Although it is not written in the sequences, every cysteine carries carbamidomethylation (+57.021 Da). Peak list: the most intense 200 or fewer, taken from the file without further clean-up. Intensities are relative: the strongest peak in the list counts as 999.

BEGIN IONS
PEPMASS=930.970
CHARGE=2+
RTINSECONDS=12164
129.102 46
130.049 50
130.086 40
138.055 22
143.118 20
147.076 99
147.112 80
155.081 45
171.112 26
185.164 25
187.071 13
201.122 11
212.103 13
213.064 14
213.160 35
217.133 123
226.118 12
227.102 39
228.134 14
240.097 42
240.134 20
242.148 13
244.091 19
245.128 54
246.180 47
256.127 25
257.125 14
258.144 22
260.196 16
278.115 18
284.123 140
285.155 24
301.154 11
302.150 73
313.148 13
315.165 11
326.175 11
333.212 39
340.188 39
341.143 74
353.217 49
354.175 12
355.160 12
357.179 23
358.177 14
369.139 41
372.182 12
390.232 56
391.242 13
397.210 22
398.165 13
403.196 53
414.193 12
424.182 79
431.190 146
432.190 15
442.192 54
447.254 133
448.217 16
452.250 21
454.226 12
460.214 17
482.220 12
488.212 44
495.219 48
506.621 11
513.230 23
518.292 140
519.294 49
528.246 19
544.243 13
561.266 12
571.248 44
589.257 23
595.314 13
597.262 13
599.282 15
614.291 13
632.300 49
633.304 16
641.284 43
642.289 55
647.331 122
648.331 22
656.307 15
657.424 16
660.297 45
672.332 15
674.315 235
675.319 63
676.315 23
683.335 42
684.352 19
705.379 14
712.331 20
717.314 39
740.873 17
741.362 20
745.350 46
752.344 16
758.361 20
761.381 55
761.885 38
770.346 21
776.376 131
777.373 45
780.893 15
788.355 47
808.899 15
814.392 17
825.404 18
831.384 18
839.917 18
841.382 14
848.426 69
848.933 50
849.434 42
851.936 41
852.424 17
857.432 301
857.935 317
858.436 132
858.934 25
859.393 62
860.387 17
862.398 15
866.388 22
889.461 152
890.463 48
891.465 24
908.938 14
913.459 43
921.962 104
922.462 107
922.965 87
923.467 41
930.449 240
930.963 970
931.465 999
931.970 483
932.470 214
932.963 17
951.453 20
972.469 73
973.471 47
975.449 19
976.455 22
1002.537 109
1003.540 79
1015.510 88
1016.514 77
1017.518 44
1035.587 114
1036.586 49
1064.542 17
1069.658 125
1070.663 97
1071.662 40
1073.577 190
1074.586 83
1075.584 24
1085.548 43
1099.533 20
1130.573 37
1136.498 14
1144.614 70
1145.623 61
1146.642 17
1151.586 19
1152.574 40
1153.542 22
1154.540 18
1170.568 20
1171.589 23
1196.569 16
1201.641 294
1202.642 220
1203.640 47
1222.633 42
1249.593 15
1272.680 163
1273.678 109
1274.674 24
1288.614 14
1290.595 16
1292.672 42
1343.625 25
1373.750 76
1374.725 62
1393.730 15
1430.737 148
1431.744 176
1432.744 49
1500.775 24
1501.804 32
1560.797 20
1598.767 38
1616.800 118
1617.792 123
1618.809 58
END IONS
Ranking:
1) FPGEGTAGAALLEEAGGSVK, 99%
Modifications: none
Elemental formula: C81H129N21O29
Bond coverage: 19 of 19
Protein match: Lysine-specific demethylase 4B (KDM4B, O94953)
Protein positions: 390-409
Residues the ladder does not order: none
Fragment annotation: 129.102: y1-H2O | 130.086: y1-NH3 | 147.112: y1 | 155.081: internal PG | 187.071: internal GE | 217.133: a2 | 244.091: internal GEG | 245.128: b2 | 246.180: y2 | 284.123: internal PGE | 302.150: b3 | 333.212: y3 | 341.143: internal PGEG | 390.232: y4 | 403.196: a4 | 431.190: b4 | 432.190: b4 isotope | 442.192: internal PGEGT | 447.254: y5 | 460.214: a5 | 488.212: b5 | 513.230: internal PGEGTA | 518.292: y6 | 519.294: y6 isotope | 561.266: a6 | 571.248: b6-H2O | 589.257: b6 | 632.300: a7 | 633.304: a7 isotope | 642.289: b7-H2O | 647.331: y7 | 648.331: y7 isotope | 660.297: b7 | 717.314: b8 | 758.361: y8-H2O | 770.346: b9-H2O | 776.376: y8 | 777.373: y8 isotope | 788.355: b9 | 808.899: y18++ | 841.382: b10-H2O | 848.426: y19-H2O++ | 848.933: y19-H2O++ isotope | 849.434: y19-H2O++ 2nd isotope | 857.432: y19++ | 857.935: y19++ isotope | 858.436: y19++ 2nd isotope | 858.934: y19++ 3rd isotope | 859.393: b10 | 889.461: y9 | 890.463: y9 isotope | 891.465: y9 2nd isotope | 921.962: prec-H2O++ | 922.462: prec-H2O++ isotope | 922.965: prec-H2O++ 2nd isotope | 923.467: prec-H2O++ 3rd isotope | 930.963: prec++ | 931.465: prec++ isotope | 931.970: prec++ 2nd isotope | 932.470: prec++ 3rd isotope | 972.469: b11 | 973.471: b11 isotope | 1002.537: y10 | 1003.540: y10 isotope | 1073.577: y11 | 1074.586: y11 isotope | 1075.584: y11 2nd isotope | 1085.548: b12 | 1144.614: y12 | 1145.623: y12 isotope | 1201.641: y13 | 1202.642: y13 isotope | 1203.640: y13 2nd isotope | 1272.680: y14 | 1273.678: y14 isotope | 1274.674: y14 2nd isotope | 1343.625: b14 | 1430.737: y16 | 1431.744: y16 isotope | 1432.744: y16 2nd isotope | 1616.800: y18 | 1617.792: y18 isotope | 1618.809: y18 2nd isotope

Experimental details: The sample under study is from Homo sapiens. Recorded for this sample: strain: K562; treatment: none (nuclear proteome); extract: nuclear extract, FASP digest; method: label-free, SAX fractionation; fraction: SAX pH 8. Digestion protease: trypsin. Fragmentation | HCD.